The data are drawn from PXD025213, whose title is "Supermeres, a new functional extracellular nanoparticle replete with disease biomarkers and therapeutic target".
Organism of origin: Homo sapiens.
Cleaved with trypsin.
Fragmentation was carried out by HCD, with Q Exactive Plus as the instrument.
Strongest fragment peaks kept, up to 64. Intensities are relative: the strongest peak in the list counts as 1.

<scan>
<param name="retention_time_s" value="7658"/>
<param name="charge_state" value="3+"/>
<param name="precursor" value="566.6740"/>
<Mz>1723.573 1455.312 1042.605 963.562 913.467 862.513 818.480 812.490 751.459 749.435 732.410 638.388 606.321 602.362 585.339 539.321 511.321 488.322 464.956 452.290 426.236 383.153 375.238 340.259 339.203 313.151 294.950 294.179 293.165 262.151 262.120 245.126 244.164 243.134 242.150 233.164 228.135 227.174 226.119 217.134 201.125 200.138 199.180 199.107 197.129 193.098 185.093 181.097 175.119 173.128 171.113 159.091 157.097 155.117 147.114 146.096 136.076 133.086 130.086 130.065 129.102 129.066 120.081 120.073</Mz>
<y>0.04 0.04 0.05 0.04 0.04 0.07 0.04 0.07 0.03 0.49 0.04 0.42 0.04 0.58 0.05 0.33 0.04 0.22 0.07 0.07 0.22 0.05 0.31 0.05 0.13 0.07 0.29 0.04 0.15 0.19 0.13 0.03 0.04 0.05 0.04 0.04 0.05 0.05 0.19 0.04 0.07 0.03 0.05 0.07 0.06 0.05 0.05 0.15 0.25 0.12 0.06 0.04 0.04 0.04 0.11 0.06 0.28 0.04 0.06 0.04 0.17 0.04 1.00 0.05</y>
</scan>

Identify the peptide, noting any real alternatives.
SPQILVPTLFNLLSR (firm, 99%)

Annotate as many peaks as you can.
120.081 imm(F), 157.097 a2, 171.113 internal PT-CO, 173.128 internal LS-CO, 175.119 y1, 181.097 internal PT-H2O, 185.093 b2, 197.129 internal VP, 199.107 internal PT, 199.180 internal IL-CO, 200.138 internal NL-CO, 201.125 internal LS, 226.119 internal PQ, 227.174 internal IL, 228.135 internal NL, 242.150 internal QI, 245.126 y2-NH3, 262.120 internal FN, 262.151 y2, 313.151 b3, 339.203 internal PQI, 375.238 y3, 426.236 b4, 452.290 internal PQIL, 488.322 y4, 511.321 a5, 539.321 b5, 585.339 y5-NH3, 602.362 y5, 638.388 b6, 732.410 y6-NH3, 749.435 y6, 818.480 b8-H2O, 862.513 y7, 963.562 y8, 1042.605 y9-H2O

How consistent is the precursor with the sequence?
From the calculated m/z, 566.6698, an error of +7.4 ppm follows.

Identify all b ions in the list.
b2, b3, b4, b5 and b6.